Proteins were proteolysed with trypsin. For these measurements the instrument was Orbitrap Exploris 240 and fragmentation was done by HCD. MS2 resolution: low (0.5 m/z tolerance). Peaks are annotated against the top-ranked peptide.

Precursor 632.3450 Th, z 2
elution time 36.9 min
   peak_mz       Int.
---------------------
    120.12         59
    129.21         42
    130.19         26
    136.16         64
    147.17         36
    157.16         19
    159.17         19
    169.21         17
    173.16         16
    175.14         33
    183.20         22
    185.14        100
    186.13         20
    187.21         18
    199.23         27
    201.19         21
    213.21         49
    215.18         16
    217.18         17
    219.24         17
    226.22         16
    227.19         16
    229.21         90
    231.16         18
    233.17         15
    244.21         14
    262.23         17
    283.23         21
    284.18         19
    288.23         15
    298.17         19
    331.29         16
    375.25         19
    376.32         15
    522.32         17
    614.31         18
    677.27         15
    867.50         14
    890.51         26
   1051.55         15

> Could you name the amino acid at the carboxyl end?
K (lysine).

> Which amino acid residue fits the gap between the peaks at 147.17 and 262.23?
The gap comes to 115.06. The residue that fits is aspartate (D), residue mass 115.03.

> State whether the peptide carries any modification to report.
No modifications to list.

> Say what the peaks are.
147.17 y1 +K, 262.23 y2 +D, 375.25 y3 +L, 522.32 y4 +F, 867.50 y7 +ESE, 1051.55 y9 +AL, 213.21 b2 +IV, 129.21 y1-H2O, 244.21 y2-H2O, 185.14 a2, 120.12 immonium F

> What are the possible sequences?
IVALESEFLDK
How sure: 0.99
Could also be: -

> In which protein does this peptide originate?
Probable DNA double-strand break repair Rad50 ATPase isoform X1 (LOC725841, A0A7M7IK49), residues 225 to 235.

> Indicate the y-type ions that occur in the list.
y1, y2, y3, y4, y7 and y9.

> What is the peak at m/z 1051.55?
The ion observed at m/z 1051.55 is y9. It represents the last 9 residues (ALESEFLDK), charge 1+.

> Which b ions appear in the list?
b2.